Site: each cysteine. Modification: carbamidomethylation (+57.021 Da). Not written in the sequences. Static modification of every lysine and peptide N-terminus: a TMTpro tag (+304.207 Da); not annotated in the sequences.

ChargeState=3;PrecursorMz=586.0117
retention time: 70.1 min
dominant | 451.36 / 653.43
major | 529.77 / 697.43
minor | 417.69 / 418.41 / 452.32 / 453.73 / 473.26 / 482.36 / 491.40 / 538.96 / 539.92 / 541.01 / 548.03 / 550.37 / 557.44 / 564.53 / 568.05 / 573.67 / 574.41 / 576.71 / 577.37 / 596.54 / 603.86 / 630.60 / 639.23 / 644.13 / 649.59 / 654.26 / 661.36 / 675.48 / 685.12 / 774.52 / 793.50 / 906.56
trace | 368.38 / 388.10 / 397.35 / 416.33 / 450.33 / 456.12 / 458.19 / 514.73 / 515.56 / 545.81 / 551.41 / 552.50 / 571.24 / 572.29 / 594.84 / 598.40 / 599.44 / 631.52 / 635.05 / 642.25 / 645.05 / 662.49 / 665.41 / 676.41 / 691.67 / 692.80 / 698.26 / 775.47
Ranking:
1. IM[Oxidation]DLLGDQVK: 0.99
Modifications: oxidation on M2
Calculated mass: 1755.0098 Da
Precursor mass error: +2.0 ppm
Backbone bonds with an ion: 6 of 9
From protein: Amine oxidase [flavin-containing] A (MAOA, P21397)
Position in protein: 230-239
Protein's organism: Homo sapiens
Precursor neutral mass: 1755.013 Da
Peak annotations: 418.41 = b1 | 451.36 = y1 | 452.32 = y1 isotope | 453.73 = b5++ | 473.26 = b6-H2O++ or y6-H2O++ | 482.36 = y6++ or b6++ | 538.96 = y7++ | 550.37 = y2 | 551.41 = y2 isotope | 596.54 = y8++ | 603.86 = b8++ | 653.43 = b9++ | 906.56 = b5

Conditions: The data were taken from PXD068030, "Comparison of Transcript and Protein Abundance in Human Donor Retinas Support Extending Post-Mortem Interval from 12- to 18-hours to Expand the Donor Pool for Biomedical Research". The sample comes from Homo sapiens. The peptides result from digestion with trypsin. Instrument: Orbitrap Eclipse (fragmentation by CID). Low-resolution MS/MS; allow 0.5 m/z on fragment masses.